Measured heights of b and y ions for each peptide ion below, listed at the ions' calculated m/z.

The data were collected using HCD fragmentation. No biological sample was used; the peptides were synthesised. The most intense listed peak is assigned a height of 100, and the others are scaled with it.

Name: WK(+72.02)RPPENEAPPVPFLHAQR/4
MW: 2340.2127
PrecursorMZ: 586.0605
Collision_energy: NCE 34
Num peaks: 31
175.119 25 y_1
256.140 13 y_4(2+)
272.156 3 b_3(2+)
303.178 4 y_2
312.682 4 y_5(2+)
374.215 14 y_3
387.203 2 b_2
387.889 17 y_10(3+)
433.730 2 b_6(2+)
434.743 51 y_7(2+)
490.751 7 b_7(2+)
511.274 30 y_4
543.304 6 b_3
555.272 44 b_8(2+)
581.330 57 y_10(2+)
590.791 62 b_9(2+)
624.358 23 y_5
639.317 10 b_10(2+)
687.844 4 b_11(2+)
737.378 9 b_12(2+)
738.391 7 y_13(2+)
771.426 20 y_6
851.439 7 y_15(2+)
866.452 8 b_6
868.479 100 y_7
967.547 6 y_8
980.495 7 b_7
1064.600 15 y_9
1109.537 15 b_8
1161.653 6 y_10
1180.575 28 b_9

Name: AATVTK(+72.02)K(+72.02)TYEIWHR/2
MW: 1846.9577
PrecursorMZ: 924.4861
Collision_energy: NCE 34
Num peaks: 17
143.081 20 b_2
175.119 69 y_1
244.129 50 b_3
312.178 43 y_2
343.198 17 b_4
498.257 49 y_3
611.341 36 y_4
702.867 4 y_9(2+)
740.384 19 y_5
753.391 7 y_10(2+)
853.449 5 y_12(2+)
903.447 47 y_6
1004.495 95 y_7
1204.611 100 y_8
1404.727 46 y_9
1505.775 62 y_10
1604.843 7 y_11

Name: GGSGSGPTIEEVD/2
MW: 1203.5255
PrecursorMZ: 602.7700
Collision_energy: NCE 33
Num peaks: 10
115.050 8 b_2
134.045 100 y_1
202.082 17 b_3
233.113 91 y_2
346.136 8 b_5
403.157 6 b_6
601.258 19 b_8
714.342 28 b_9
843.384 36 b_10
972.427 54 b_11